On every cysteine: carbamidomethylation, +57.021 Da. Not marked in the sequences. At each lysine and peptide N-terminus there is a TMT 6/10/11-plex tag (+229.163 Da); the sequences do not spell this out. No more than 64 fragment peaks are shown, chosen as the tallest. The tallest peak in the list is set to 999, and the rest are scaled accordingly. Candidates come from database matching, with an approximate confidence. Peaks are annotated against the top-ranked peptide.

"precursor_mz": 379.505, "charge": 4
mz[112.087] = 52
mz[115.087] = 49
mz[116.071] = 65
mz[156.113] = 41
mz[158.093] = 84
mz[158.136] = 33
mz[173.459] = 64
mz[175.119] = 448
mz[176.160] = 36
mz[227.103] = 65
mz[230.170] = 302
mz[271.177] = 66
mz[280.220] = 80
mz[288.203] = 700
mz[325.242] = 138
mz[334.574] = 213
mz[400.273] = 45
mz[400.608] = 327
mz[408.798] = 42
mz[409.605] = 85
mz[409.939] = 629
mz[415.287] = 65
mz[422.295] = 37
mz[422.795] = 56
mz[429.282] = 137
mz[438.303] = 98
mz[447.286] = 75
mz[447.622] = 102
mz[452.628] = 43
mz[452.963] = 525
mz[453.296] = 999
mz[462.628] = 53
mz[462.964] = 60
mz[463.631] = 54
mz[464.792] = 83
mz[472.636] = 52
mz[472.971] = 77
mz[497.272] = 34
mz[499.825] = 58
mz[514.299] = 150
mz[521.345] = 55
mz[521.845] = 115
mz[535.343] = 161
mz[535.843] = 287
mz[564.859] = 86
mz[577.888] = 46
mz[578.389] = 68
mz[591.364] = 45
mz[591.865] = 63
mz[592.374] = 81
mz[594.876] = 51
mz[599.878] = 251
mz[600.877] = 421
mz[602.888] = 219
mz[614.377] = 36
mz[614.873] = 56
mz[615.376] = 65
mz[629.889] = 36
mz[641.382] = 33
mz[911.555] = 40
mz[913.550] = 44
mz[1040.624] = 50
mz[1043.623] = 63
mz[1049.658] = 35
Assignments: 112.087 (imm R-NH3), 158.093 (y1-NH3), 175.119 (y1), 230.170 (tag ion), 271.177 (y2-NH3), 288.203 (y2), 334.574 (b3+++), 409.939 (b5+++), 464.792 (y6++), 497.272 (y4-NH3), 514.299 (y4), 641.382 (int. GKPE), 911.555 (y6-NH3)
ID: KGKPELR
Estimated probability: 0.98
Also possible: n/a
Mods: only the fixed ones; Theoretical neutral mass: 1513.9913 Da; Matched intensity: 32%; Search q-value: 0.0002; Protein match: Large ribosomal subunit protein uL14 (RPL23, P62829); Precursor neutral mass: 1513.991 Da; Order taken from the database: G2-K3, P4-E5

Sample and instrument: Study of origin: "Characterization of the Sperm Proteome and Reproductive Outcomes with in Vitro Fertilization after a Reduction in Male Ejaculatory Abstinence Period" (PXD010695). The sample derives from Homo sapiens. Recorded for this sample: material: sperm from semen; clinical group: normal. The digest was prepared with trypsin. Instrument used: Orbitrap Fusion. Fragmentation used: HCD.